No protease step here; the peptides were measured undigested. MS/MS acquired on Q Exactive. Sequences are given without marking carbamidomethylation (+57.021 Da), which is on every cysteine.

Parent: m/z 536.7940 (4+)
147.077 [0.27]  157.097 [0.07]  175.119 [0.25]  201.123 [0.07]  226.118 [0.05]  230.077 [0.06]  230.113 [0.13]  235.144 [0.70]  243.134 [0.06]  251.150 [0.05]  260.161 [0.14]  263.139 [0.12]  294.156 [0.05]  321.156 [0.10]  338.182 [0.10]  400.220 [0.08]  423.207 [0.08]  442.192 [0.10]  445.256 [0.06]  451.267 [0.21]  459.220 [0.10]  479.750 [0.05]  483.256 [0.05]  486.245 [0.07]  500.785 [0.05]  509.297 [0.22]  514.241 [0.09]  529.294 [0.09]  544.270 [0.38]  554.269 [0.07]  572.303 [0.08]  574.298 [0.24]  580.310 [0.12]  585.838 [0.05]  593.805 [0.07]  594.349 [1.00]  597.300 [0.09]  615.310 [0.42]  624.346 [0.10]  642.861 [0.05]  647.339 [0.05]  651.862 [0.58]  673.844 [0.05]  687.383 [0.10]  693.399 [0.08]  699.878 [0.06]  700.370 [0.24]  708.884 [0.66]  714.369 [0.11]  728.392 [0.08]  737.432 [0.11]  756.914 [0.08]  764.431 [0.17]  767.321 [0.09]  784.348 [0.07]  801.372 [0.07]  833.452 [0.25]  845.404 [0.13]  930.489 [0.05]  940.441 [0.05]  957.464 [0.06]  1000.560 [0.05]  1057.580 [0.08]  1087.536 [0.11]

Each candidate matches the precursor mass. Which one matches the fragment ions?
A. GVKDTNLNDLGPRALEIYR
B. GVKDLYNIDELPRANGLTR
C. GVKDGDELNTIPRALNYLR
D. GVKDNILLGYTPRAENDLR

A

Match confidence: firm
Labelled peaks:
157.097,b2
175.119,y1
230.077,internal ND
243.134,internal LE
321.156,y2-NH3
338.182,y2
400.220,b4
451.267,y3
459.220,internal KDTN
483.256,b5-H2O
500.785,y8-NH3^2
509.297,y8^2
529.294,y9-NH3^2
580.310,y4
585.838,y10-NH3^2
594.349,y10^2
597.300,b6-H2O
615.310,b6
642.861,y11-H2O^2
651.862,y11^2
693.399,y5
699.878,y12-H2O^2
700.370,y12-NH3^2
708.884,y12^2
728.392,b7
756.914,y13-NH3^2
764.431,y6
930.489,y16^2
940.441,b9-NH3
957.464,b9
1000.560,y8-NH3
1057.580,y9-NH3